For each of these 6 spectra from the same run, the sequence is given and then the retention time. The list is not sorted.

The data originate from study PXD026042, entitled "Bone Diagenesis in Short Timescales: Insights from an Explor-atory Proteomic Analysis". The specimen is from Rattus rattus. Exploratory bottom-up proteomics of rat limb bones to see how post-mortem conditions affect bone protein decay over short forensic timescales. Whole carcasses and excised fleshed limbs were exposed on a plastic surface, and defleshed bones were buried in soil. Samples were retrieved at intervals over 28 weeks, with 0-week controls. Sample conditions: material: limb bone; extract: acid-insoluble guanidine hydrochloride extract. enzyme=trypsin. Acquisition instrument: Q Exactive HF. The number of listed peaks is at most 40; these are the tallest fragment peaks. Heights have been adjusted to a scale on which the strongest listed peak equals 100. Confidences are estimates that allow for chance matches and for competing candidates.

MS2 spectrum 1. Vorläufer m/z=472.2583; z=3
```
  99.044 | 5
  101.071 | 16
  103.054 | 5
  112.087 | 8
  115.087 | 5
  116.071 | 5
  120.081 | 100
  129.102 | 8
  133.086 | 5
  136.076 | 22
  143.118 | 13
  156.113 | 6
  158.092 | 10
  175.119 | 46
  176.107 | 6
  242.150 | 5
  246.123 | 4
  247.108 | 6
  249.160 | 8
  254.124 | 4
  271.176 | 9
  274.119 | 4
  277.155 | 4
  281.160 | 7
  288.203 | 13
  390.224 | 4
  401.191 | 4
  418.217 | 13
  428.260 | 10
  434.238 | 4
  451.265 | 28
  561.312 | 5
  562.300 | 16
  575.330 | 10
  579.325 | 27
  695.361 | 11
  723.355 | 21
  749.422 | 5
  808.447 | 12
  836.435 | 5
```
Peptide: FNRFTGLQYLR (99%)
Labelled peaks: 175.119 is y1, 288.203 is y2, 451.265 is y3, 579.325 is y4, 749.422 is y6, 418.217 is b3, 723.355 is b6, 836.435 is b7, 158.092 is y1-17, 271.176 is y2-17, 434.238 is y3-17, 561.312 is y4-18, 562.300 is y4-17, 401.191 is b3-17, 390.224 is a3, 695.361 is a6, 808.447 is a7, 242.150 is int. LQ, 249.160 is int. YL-28, 277.155 is int. YL, 101.071 is immonium Q, 112.087 is immonium R-17, 120.081 is immonium F, 136.076 is immonium Y
Retention time: 43.0 min

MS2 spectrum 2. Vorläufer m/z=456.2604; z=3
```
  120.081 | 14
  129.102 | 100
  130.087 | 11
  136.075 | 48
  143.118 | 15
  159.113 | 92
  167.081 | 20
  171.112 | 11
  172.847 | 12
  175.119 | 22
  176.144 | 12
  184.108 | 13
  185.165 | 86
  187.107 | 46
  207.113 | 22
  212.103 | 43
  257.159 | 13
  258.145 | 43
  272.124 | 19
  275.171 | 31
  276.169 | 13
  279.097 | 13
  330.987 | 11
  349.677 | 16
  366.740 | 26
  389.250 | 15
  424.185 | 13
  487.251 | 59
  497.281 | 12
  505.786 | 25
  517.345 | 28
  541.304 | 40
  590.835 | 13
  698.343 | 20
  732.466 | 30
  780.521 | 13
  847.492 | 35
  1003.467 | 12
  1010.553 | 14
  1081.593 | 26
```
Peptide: VSVAYN(+0.98)SKKITR (99%)
Labelled peaks: 175.119 is y1, 276.169 is y2, 389.250 is y3, 517.345 is y4, 732.466 is y6, 366.740 is y6^2+, 847.492 is y7, 1010.553 is y8, 505.786 is y8^2+, 1081.593 is y9, 541.304 is y9^2+, 590.835 is y10^2+, 187.107 is b2, 497.281 is y8-17^2+, 159.113 is a2, 143.118 is int. VA-28, 171.112 is int. VA, 258.145 is int. SVA, 279.097 is int. YN(+0.98), 136.075 is immonium Y
Retention time: 17.4 min

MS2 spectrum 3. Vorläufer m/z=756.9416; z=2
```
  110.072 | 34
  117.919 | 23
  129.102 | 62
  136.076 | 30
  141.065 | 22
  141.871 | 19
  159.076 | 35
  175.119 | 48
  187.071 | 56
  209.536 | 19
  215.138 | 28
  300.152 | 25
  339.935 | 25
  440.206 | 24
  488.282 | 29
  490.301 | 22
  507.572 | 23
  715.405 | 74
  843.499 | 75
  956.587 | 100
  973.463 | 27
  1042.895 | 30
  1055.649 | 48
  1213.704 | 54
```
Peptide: GELGTVLKNLELAR (99%)
Labelled peaks: 175.119 is y1, 488.282 is y4, 715.405 is y6, 843.499 is y7, 956.587 is y8, 1055.649 is y9, 1213.704 is y11, 187.071 is b2, 300.152 is b3, 440.206 is b5-18, 159.076 is a2
Retention time: 53.7 min

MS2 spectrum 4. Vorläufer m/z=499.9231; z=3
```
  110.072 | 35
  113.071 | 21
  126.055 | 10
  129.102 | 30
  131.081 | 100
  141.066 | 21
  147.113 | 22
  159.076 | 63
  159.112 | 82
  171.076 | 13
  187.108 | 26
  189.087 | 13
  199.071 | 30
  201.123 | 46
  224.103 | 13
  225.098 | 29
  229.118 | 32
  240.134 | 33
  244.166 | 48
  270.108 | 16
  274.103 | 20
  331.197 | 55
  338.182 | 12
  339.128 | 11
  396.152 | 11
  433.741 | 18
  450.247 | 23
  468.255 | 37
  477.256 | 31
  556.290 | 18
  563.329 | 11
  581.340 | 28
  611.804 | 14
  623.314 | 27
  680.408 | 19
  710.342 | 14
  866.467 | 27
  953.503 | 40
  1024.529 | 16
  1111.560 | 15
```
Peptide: ASVESASGEVLHSPK (99%)
Labelled peaks: 147.113 is y1, 244.166 is y2, 331.197 is y3, 468.255 is y4, 581.340 is y5, 680.408 is y6, 866.467 is y8, 433.741 is y8^2+, 953.503 is y9, 477.256 is y9^2+, 556.290 is y11^2+, 159.076 is b2, 129.102 is y1-18, 450.247 is y4-18, 563.329 is y5-18, 611.804 is y12-18^2+, 141.066 is b2-18, 240.134 is b3-18, 131.081 is a2, 159.112 is int. SV-28, 187.108 is int. SV, 201.123 is int. VE-28, 225.098 is int. HS, 229.118 is int. VE, 274.103 is int. SGE, 338.182 is int. LHS, 110.072 is immonium H
Retention time: 26.0 min

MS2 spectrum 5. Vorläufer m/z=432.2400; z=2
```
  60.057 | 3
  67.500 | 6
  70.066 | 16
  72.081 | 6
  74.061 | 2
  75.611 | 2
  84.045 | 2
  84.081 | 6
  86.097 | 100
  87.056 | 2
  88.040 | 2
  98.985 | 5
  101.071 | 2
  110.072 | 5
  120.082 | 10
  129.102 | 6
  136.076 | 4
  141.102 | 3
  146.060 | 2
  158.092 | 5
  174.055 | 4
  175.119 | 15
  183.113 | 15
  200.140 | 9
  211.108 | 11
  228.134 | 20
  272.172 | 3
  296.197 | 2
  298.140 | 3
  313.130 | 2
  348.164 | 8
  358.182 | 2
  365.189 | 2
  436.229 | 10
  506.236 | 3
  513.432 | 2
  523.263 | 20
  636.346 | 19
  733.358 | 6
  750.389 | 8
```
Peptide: LNLSAW(+3.99)R (90%)
Labelled peaks: 175.119 is y1, 365.189 is y2, 436.229 is y3, 523.263 is y4, 636.346 is y5, 750.389 is y6, 228.134 is b2, 158.092 is y1-17, 348.164 is y2-17, 506.236 is y4-17, 733.358 is y6-17, 211.108 is b2-17, 200.140 is a2, 86.097 is immonium L/I, 87.056 is immonium N
Retention time: 39.8 min

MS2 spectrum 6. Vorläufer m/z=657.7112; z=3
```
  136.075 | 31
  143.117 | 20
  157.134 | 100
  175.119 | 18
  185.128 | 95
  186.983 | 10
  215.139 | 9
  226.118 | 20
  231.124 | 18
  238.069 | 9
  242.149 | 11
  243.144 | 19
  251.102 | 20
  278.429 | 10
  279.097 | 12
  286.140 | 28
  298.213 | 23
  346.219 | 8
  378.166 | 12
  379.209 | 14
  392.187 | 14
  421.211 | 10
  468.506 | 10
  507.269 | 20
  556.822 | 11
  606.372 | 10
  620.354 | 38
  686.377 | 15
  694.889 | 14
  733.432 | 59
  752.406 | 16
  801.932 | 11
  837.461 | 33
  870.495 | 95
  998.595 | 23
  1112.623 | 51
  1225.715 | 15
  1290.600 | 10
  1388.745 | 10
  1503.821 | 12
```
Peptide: ALIAVDYLNKHLLQGFR (99%)
Labelled peaks: 175.119 is y1, 379.209 is y3, 507.269 is y4, 620.354 is y5, 733.432 is y6, 870.495 is y7, 998.595 is y8, 1112.623 is y9, 556.822 is y9^2+, 1225.715 is y10, 694.889 is y11^2+, 1503.821 is y12, 752.406 is y12^2+, 801.932 is y13^2+, 837.461 is y14^2+, 185.128 is b2, 298.213 is b3, 686.377 is y11-17^2+, 157.134 is a2, 242.149 is int. LQ, 243.144 is int. NK, 251.102 is int. DY-28, 279.097 is int. DY, 286.140 is int. AVD, 378.166 is int. VDY, 136.075 is immonium Y
Retention time: 57.6 min